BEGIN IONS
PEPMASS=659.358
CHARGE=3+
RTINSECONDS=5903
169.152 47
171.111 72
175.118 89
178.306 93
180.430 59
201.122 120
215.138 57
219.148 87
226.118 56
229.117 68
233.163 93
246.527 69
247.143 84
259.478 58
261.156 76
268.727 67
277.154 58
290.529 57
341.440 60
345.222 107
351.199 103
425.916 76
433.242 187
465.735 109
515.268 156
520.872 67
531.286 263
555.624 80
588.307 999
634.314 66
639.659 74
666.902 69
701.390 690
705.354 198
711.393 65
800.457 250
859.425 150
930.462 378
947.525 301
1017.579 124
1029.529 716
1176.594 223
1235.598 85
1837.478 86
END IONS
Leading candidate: (cam)-LPGPPDAPGAVFVLGGEGLR
Estimated confidence: fairly confident
Modified residues: carbamidomethylation on the N-terminus
Molecular formula: C90H142N24O26
Share of listed intensity explained: 69%
Bonds covered: 12 of 19
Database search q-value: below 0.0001
Measured neutral mass: 1975.052 Da
Order not shown by the fragments: P2-D6, P8-G9, G16-E17, G18-L19
Interpreted peaks: 175.118 y1 | 345.222 y3 | 531.286 y5 | 588.307 y6 | 701.390 y7 | 351.199 y7 2+ | 800.457 y8 | 947.525 y9 | 171.111 b1 | 634.314 b6 | 705.354 b7 | 859.425 b9 | 930.462 b10 | 1029.529 b11 | 1176.594 b12 | 219.148 int VF-CO | 226.118 int APG | 247.143 int VF

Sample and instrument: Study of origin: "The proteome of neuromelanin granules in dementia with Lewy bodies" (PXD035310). Organism: Homo sapiens. Protease for the digest: trypsin. The spectra come from Orbitrap Fusion Lumos, and fragmentation was by HCD.